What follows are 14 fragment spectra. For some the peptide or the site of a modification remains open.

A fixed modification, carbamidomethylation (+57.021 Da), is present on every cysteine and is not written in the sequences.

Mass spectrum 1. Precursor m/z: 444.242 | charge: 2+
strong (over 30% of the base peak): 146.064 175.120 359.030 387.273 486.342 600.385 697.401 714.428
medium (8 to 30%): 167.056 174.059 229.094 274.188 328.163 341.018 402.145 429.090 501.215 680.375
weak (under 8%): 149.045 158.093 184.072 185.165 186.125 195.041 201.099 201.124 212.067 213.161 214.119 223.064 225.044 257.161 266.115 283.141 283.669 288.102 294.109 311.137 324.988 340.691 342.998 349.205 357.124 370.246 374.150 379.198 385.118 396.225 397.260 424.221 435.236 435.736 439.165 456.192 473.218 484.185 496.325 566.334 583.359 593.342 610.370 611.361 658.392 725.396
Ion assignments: {"175.120": "y(1) +R", "274.188": "y(2) +V", "387.273": "y(3) +I", "486.342": "y(4) +V", "600.385": "y(5) +N", "714.428": "y(6) +N", "174.059": "b(1) +[Acetyl]-M", "288.102": "b(2) +N", "402.145": "b(3) +N", "501.215": "b(4) +V", "158.093": "y(1)-NH3", "257.161": "y(2)-NH3", "370.246": "y(3)-NH3", "583.359": "y(5)-NH3", "697.401": "y(6)-NH3", "349.205": "y(6)-NH3^2", "385.118": "b(3)-NH3", "484.185": "b(4)-NH3", "146.064": "a(1)", "374.150": "a(3)", "473.218": "a(4)", "435.236": "parent-H2O^2", "185.165": "internal VI-CO", "186.125": "internal NV-CO", "201.099": "internal NN-CO", "213.161": "internal VI", "214.119": "internal NV", "229.094": "internal NN", "328.163": "internal NNV", "435.736": "parent-H2O^2 13C"}
Assignment: [Acetyl]-MNNVIVR - 99%
Elemental formula: C37H66N12O11S
Matched intensity: 67%
Source protein: SLIT-ROBO Rho GTPase-activating protein 3 (SRGAP3, O43295)
Position in protein: 121-127
Neutral mass: 886.469 Da

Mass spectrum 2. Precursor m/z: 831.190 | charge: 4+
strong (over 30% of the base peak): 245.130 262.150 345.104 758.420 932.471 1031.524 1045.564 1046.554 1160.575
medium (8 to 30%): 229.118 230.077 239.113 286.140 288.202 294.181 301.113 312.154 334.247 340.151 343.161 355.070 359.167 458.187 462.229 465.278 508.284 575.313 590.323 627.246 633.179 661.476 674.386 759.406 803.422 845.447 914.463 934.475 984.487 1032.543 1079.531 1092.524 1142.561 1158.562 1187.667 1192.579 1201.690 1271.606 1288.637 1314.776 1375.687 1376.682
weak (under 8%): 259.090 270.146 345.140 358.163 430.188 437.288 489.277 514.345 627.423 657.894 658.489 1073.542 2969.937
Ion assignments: {"262.150": "y(2) +SR", "462.229": "y(4) +AE", "575.313": "y(5) +L", "674.386": "y(6) +V", "803.422": "y(7) +E", "932.471": "y(8) +E", "1031.524": "y(9) +V", "1160.575": "y(10) +E", "1288.637": "y(11) +Q", "914.463": "y(8)-H2O", "1142.561": "y(10)-H2O", "1271.606": "y(11)-NH3", "286.140": "internal ADV", "340.151": "internal EVE-H2O", "345.140": "internal SQE", "358.163": "internal EVE"}
Assignment: NEARAVKAFQTFLGKADVSQEVEEVLAESR - 90%
Elemental formula: C144H233N41O49
Matched intensity: 38%
Source protein: Solute carrier family 2, facilitated glucose transporter member 9 (SLC2A9, Q9NRM0)
Position in protein: 265-294
Neutral mass: 3320.731 Da

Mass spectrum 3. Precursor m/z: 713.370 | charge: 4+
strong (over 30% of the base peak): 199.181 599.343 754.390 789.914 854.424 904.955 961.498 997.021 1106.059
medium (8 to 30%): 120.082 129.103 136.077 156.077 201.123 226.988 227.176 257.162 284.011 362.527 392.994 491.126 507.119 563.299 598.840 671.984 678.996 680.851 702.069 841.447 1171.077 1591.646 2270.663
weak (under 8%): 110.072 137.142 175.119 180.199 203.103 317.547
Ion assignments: {"156.077": "y(1) +H", "680.851": "y(12)^2", "754.390": "y(13)^2 +F", "789.914": "y(14)^2 +A", "854.424": "y(15)^2 +E", "904.955": "y(16)^2 +T", "961.498": "y(17)^2 +I", "997.021": "y(18)^2 +A", "1106.059": "y(20)^2 +SM", "227.176": "b(2) +LL", "199.181": "a(2)", "201.123": "internal LS", "110.072": "imm. H", "120.082": "imm. F"}
Assignment: LLGGGIESMAITEAFGEFRTGKTQLSH - 90%
Elemental formula: C125H200N34O40S
Matched intensity: 63%
Source protein: Meiotic recombination protein DMC1/LIM15 homolog (DMC1, Q14565)
Position in protein: 111-137
Neutral mass: 2849.451 Da

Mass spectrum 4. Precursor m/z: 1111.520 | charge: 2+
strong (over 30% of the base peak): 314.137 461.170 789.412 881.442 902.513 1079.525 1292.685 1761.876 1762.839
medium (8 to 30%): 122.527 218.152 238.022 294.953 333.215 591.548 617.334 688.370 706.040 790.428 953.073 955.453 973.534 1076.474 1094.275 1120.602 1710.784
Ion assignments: {"218.152": "y(2) +AK", "617.334": "y(7)", "688.370": "y(8) +A", "789.412": "y(9) +T", "902.513": "y(10) +I", "973.534": "y(11) +A", "1120.602": "y(12) +F", "1292.685": "y(14) +AT", "1761.876": "y(18)", "881.442": "y(18)^2", "314.137": "b(3) +SPE", "461.170": "b(4) +M[Oxidation]", "1079.525": "parent-CH4SO^2"}
Assignment: SPEM[Oxidation]PENEATFAITAGGIGDAK - 90%
Elemental formula: C94H148N24O36S
Matched intensity: 66%
Source protein: Meiotic recombination protein DMC1/LIM15 homolog (DMC1, Q14565)
Position in protein: 318-339
Neutral mass: 2221.025 Da

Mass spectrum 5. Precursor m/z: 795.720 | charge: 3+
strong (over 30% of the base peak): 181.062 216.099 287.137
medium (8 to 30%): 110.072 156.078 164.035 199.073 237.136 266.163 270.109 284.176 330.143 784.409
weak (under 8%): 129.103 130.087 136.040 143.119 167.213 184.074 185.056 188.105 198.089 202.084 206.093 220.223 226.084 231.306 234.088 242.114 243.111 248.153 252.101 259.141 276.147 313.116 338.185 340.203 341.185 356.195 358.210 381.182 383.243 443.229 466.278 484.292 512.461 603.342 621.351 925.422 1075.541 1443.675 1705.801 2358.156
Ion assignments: {"284.176": "y(2) +HK", "383.243": "y(3) +V", "484.292": "y(4) +T", "621.351": "y(5) +H", "784.409": "y(6) +Y", "1075.541": "y(8) +YQ", "1443.675": "y(12)", "216.099": "b(2) +SQ", "287.137": "b(3) +A", "129.103": "y(1)-H2O", "130.087": "y(1)-NH3", "266.163": "y(2)-H2O", "466.278": "y(4)-H2O", "603.342": "y(5)-H2O", "198.089": "b(2)-H2O", "199.073": "b(2)-NH3", "270.109": "b(3)-NH3", "188.105": "a(2)", "259.141": "a(3)", "184.074": "internal SN-H2O", "202.084": "internal SN", "237.136": "internal VH", "243.111": "internal NQ", "330.143": "internal SNQ", "338.185": "internal HTV", "356.195": "internal NQI", "443.229": "internal SNQI", "110.072": "imm. H"}
Assignment: SQAVSNQINSSGHYQYHTVHK - 90%
Elemental formula: C102H153N33O34
Matched intensity: 78%
Source protein: Sodium-dependent phosphate transporter 1 (SLC20A1, Q8WUM9)
Position in protein: 363-383
Neutral mass: 2384.138 Da

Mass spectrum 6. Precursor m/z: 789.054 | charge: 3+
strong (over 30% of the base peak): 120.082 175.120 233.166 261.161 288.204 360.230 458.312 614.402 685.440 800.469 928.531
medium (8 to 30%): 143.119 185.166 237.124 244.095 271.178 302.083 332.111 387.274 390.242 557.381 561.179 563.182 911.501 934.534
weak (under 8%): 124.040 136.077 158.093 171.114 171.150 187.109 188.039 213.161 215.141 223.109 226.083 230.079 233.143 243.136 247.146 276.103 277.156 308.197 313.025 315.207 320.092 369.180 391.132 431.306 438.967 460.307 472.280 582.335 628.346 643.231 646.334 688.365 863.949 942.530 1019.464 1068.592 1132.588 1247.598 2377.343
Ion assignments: {"175.120": "y(1) +R", "288.204": "y(2) +L", "387.274": "y(3) +V", "458.312": "y(4) +A", "557.381": "y(5) +V", "614.402": "y(6) +G", "685.440": "y(7) +A", "800.469": "y(8) +D", "928.531": "y(9) +Q", "1132.588": "y(11) +GM[Oxidation]", "261.161": "b(2) +IF", "360.230": "b(3) +V", "688.365": "b(6) +VND", "1019.464": "b(9) +SED", "158.093": "y(1)-NH3", "271.178": "y(2)-NH3", "911.501": "y(9)-NH3", "1068.592": "y(11)-CH4SO", "233.166": "a(2)", "143.119": "internal VA-CO", "171.114": "internal VA", "185.166": "internal VL-CO", "213.161": "internal VL", "230.079": "internal ND", "244.095": "internal QD", "247.146": "internal FV", "276.103": "internal M[Oxidation]Q", "320.092": "internal DGM[Oxidation]", "332.111": "internal DSE", "391.132": "internal M[Oxidation]QD", "120.082": "imm. F"}
Assignment: IFVVNDSEDVDGM[Oxidation]QDAGVAVLR - 99%
Elemental formula: C100H161N27O37S
Matched intensity: 82%
Source protein: UDP-glucose:glycoprotein glucosyltransferase 1 (UGGT1, Q9NYU2)
Position in protein: 532-553
Neutral mass: 2364.140 Da

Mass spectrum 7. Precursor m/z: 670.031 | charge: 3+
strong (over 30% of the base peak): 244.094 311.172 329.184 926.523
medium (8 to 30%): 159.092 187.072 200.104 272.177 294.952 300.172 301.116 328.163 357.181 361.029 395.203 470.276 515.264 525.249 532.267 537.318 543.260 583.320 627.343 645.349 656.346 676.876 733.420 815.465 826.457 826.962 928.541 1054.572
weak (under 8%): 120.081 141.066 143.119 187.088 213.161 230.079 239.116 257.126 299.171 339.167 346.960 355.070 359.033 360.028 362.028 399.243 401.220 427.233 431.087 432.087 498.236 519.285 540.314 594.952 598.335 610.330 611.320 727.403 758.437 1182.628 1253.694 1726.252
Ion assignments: {"395.203": "y(3) +GYR", "532.267": "y(4) +H", "645.349": "y(5) +I", "758.437": "y(6) +L", "926.523": "y(8) +PA", "1054.572": "y(9) +Q", "1182.628": "y(10) +Q", "1253.694": "y(11) +A", "627.343": "y(11)^2", "676.876": "y(12)^2 +V", "733.420": "y(13)^2 +L", "187.072": "b(2) +AD", "244.094": "b(3) +G", "357.181": "b(4) +L", "543.260": "b(5) +W", "656.346": "b(6) +L", "826.457": "b(8) +VA", "519.285": "y(9)-NH3^2", "583.320": "y(10)-NH3^2", "339.167": "b(4)-H2O", "525.249": "b(5)-H2O", "826.962": "b(16)-H2O^2", "329.184": "a(4)", "515.264": "a(5)", "200.104": "internal AQ", "213.161": "internal LV", "257.126": "internal QQ", "272.177": "internal LW-CO", "299.171": "internal VAQ", "300.172": "internal LW", "328.163": "internal AQQ", "399.243": "internal WLV", "427.233": "internal VAQQ", "470.276": "internal GLWL", "159.092": "imm. W"}
Assignment: ADGLWLVAQQPALIHGYR - 99%
Elemental formula: C93H142N26O24
Matched intensity: 74%
Source protein: ATP-dependent (S)-NAD(P)H-hydrate dehydratase (NAXD, Q8IW45)
Position in protein: 182-199
Neutral mass: 2007.071 Da

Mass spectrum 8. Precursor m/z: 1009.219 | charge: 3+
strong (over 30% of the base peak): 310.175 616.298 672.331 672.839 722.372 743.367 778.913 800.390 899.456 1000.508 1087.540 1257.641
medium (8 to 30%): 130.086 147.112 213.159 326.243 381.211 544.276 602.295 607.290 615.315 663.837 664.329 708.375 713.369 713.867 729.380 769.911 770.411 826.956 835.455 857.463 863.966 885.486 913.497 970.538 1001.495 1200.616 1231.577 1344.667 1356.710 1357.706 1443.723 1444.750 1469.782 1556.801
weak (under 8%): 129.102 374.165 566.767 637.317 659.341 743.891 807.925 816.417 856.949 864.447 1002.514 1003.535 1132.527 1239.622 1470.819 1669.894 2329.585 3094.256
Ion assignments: {"147.112": "y(1) +K", "310.175": "y(2) +Y", "381.211": "y(3) +A", "544.276": "y(4) +Y", "615.315": "y(5) +A", "672.331": "y(6) +G", "743.367": "y(7) +A", "800.390": "y(8) +G", "899.456": "y(9) +V", "1000.508": "y(10) +T", "1087.540": "y(11) +S", "1200.616": "y(12) +L", "1257.641": "y(13) +G", "1356.710": "y(14) +V", "1469.782": "y(15) +I", "374.165": "b(5)", "816.417": "b(10)", "1132.527": "b(13) +DNS", "566.767": "b(13)^2", "1231.577": "b(14) +V", "616.298": "b(14)^2", "1344.667": "b(15) +L", "672.839": "b(15)^2", "1443.723": "b(16) +V", "722.372": "b(16)^2", "1556.801": "b(17) +L", "778.913": "b(17)^2", "1669.894": "b(18) +I", "835.455": "b(18)^2", "913.497": "b(20)^2 +VG", "129.102": "y(1)-H2O", "130.086": "y(1)-NH3", "1239.622": "y(13)-H2O", "607.290": "b(14)-H2O^2", "663.837": "b(15)-H2O^2", "664.329": "b(15)-NH3^2", "713.369": "b(16)-H2O^2", "713.867": "b(16)-NH3^2", "769.911": "b(17)-H2O^2", "770.411": "b(17)-NH3^2", "1003.535": "parent-NH3^3", "213.159": "internal VL", "326.243": "internal LVL", "1357.706": "y(14) 13C"}
Assignment: ASSGASGGKIDNSVLVLIVGLSTVGAGAYAYK - 90%
Elemental formula: C134H221N35O44
Matched intensity: 87%
Source protein: Apoptosis-inducing factor 1, mitochondrial (AIFM1, O95831)
Position in protein: 55-86
Neutral mass: 3024.635 Da

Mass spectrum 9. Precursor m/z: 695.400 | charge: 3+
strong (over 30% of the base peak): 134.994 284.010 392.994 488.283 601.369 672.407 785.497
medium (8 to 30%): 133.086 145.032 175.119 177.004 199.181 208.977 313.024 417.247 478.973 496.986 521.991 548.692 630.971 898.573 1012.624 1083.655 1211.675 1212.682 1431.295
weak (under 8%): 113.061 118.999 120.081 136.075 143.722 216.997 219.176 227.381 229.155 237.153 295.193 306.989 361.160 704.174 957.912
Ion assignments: {"175.119": "y(1) +R", "417.247": "y(3) +IE", "488.283": "y(4) +A", "601.369": "y(5) +I", "672.407": "y(6) +A", "785.497": "y(7) +L", "898.573": "y(8) +L", "1012.624": "y(9) +N", "1083.655": "y(10) +A", "199.181": "a(2)"}
Assignment: LIDTSLTASVANLLAIAIER - 90%
Elemental formula: C92H162N24O30
Matched intensity: 50%
Source protein: Lysophosphatidic acid receptor 1 (LPAR1, Q92633)
Position in protein: 127-146
Neutral mass: 2083.178 Da

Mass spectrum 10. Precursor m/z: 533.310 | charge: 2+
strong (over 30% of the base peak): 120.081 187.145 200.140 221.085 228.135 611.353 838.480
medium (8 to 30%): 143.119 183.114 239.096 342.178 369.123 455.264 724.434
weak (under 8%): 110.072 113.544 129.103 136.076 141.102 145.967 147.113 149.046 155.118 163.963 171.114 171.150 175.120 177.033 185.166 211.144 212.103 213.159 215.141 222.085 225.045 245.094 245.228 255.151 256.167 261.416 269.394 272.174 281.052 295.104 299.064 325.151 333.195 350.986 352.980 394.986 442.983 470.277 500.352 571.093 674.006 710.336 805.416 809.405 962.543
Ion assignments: {"175.120": "y(1) +R", "272.174": "y(2) +P", "611.353": "y(5) +PEI", "724.434": "y(6) +L", "838.480": "y(7) +N", "228.135": "b(2) +NI", "342.178": "b(3) +N", "455.264": "b(4) +L", "325.151": "b(3)-NH3", "200.140": "a(2)", "211.144": "internal LP"}
Assignment: NINLPEIPR - 35% / RANIRLPPE - 25%
Different peptides fit this precursor.
Neutral mass: 1064.605 Da

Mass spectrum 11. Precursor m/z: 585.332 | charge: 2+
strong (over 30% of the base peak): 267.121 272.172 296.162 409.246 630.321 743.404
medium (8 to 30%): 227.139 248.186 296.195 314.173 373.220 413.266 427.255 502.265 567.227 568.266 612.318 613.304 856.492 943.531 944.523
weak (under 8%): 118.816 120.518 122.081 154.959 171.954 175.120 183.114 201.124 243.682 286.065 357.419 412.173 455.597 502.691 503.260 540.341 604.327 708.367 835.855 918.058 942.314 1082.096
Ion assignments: {"175.120": "y(1) +R", "272.172": "y(2) +P", "373.220": "y(3) +T", "502.265": "y(4) +E", "630.321": "y(5) +Q", "743.404": "y(6) +L", "856.492": "y(7) +L", "943.531": "y(8) +S", "227.139": "b(2) +[Acetyl]-AL", "314.173": "b(3) +S", "427.255": "b(4) +L", "540.341": "b(5) +L", "612.318": "y(5)-H2O", "296.162": "b(3)-H2O", "409.246": "b(4)-H2O", "183.114": "internal LS-H2O", "201.124": "internal LS"}
Assignment: [Acetyl]-ALSLLQETPR - 99%
Elemental formula: C51H88N14O17
Matched intensity: 70%
Source protein: E3 ubiquitin-protein ligase RNF31 (RNF31, Q96EP0)
Position in protein: 662-671
Neutral mass: 1168.649 Da

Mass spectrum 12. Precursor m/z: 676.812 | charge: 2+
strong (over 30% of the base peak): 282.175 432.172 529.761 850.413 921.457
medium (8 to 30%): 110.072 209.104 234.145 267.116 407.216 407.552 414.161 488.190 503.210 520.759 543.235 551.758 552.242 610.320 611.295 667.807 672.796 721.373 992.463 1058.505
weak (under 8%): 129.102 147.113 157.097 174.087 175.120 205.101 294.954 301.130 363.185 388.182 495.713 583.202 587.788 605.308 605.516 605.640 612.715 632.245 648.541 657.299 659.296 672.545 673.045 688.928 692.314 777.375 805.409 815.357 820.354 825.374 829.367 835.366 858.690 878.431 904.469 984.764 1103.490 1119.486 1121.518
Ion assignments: {"147.113": "y(1) +K", "234.145": "y(2) +S", "363.185": "y(3) +E", "721.373": "y(7)", "850.413": "y(8) +E", "921.457": "y(9) +A", "1058.505": "y(10) +H", "529.761": "y(10)^2", "611.295": "y(11)^2 +Y", "432.172": "b(3) +MYH", "503.210": "b(4) +A", "632.245": "b(5) +E", "495.713": "b(9)^2", "1119.486": "b(10) +E", "129.102": "y(1)-H2O", "520.759": "y(10)-H2O^2", "414.161": "b(3)-H2O", "267.116": "a(2)", "667.807": "parent-H2O^2", "209.104": "internal HA", "301.130": "internal YH", "110.072": "imm. H"}
Assignment: MYHAESISAESK - 99%
Elemental formula: C57H89N15O21S
Matched intensity: 56%
Neutral mass: 1351.609 Da

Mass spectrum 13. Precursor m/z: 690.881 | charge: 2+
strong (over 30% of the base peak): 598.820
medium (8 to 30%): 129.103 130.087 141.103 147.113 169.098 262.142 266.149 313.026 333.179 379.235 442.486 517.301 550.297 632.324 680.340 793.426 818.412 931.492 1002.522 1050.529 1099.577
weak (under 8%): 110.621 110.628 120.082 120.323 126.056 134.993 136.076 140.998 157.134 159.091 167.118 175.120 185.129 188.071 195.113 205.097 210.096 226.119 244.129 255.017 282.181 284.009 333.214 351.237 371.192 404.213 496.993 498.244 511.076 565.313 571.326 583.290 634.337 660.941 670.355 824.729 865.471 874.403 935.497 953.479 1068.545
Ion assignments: {"147.113": "y(1) +K", "262.142": "y(2) +D", "333.179": "y(3) +A", "404.213": "y(4) +A", "517.301": "y(5) +L", "632.324": "y(6) +D", "818.412": "y(7) +W", "931.492": "y(8) +L", "1002.522": "y(9) +A", "1099.577": "y(10) +P", "550.297": "y(10)^2", "598.820": "y(11)^2 +P", "634.337": "y(12)^2 +A", "185.129": "b(2) +LA", "282.181": "b(3) +P", "379.235": "b(4) +P", "129.103": "y(1)-H2O", "130.087": "y(1)-NH3", "244.129": "y(2)-H2O", "167.118": "b(2)-H2O", "157.134": "a(2)", "351.237": "a(4)", "141.103": "internal AP-CO", "169.098": "internal AP", "195.113": "internal PP", "266.149": "internal APP", "371.192": "internal DLAA", "565.313": "internal PPALW", "583.290": "internal PALWD", "680.340": "internal PPALWD", "159.091": "imm. W"}
Assignment: LAPPALWDLAADK - 99%
Elemental formula: C65H101N15O18
Matched intensity: 79%
Source protein: 26S proteasome regulatory subunit 7 (PSMC2, P35998)
Position in protein: 72-84
Neutral mass: 1379.747 Da

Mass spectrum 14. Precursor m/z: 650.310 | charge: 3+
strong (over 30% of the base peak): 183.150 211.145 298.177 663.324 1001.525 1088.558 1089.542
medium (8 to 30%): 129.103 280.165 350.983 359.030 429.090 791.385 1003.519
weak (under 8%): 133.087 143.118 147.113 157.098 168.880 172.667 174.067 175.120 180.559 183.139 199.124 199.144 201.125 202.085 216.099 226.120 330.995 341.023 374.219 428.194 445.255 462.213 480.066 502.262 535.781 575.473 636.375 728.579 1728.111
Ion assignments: {"175.120": "y(1) +R", "374.219": "y(3) +AQ", "445.255": "y(4) +A", "663.324": "y(6) +SM", "791.385": "y(7) +Q", "1001.525": "y(9) +PL", "1088.558": "y(10) +S", "535.781": "y(10)-H2O^2", "280.165": "internal PLS-H2O", "298.177": "internal PLS", "636.375": "internal PLSPLQ"}
Assignment: [Acetyl]-TMGFGDPLSPLQSMAAQR - 90%
Elemental formula: C83H133N23O27S2
Matched intensity: 50%
Source protein: Poly(U)-binding-splicing factor PUF60 (PUF60, Q9UHX1)
Position in protein: 104-121
Neutral mass: 1947.908 Da

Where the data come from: The sample derives from Homo sapiens. Precursors were fragmented using HCD.